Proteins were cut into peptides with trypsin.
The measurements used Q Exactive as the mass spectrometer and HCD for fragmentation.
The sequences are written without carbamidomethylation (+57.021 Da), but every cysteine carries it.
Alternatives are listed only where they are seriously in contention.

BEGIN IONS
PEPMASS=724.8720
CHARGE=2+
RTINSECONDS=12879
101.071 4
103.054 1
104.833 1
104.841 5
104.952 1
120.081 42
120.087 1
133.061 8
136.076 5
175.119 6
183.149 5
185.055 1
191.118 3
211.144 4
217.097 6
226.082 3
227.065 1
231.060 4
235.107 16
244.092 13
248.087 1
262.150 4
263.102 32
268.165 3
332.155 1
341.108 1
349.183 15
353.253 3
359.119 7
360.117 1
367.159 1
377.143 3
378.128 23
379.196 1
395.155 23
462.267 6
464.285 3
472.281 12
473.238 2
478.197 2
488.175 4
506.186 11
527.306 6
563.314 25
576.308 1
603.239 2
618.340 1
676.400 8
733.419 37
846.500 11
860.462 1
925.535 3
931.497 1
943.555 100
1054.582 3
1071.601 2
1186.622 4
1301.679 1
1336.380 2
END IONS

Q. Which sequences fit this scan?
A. FDDQPLGITISSR
Conf.: almost certain, 99%

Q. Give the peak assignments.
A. 101.071 (Imm-Q); 120.081 (Imm-F); 175.119 (y1); 183.149 (internal PL-CO); 211.144 (internal PL); 231.060 (internal DD); 235.107 (a2); 244.092 (internal DQ); 262.150 (y2); 263.102 (b2); 268.165 (internal PLG); 332.155 (y3-NH3); 349.183 (y3); 359.119 (internal DDQ); 360.117 (b3-H2O); 378.128 (b3); 462.267 (y4); 472.281 (y9 2+); 488.175 (b4-H2O); 506.186 (b4); 527.306 (y10-H2O 2+); 563.314 (y5); 603.239 (b5); 676.400 (y6); 733.419 (y7); 846.500 (y8); 925.535 (y9-H2O); 943.555 (y9); 1054.582 (y10-NH3); 1071.601 (y10); 1301.679 (y12)

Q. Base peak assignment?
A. The peak at m/z 943.555 belongs to y9, i.e. the last 9 residues (PLGITISSR), charge 1+.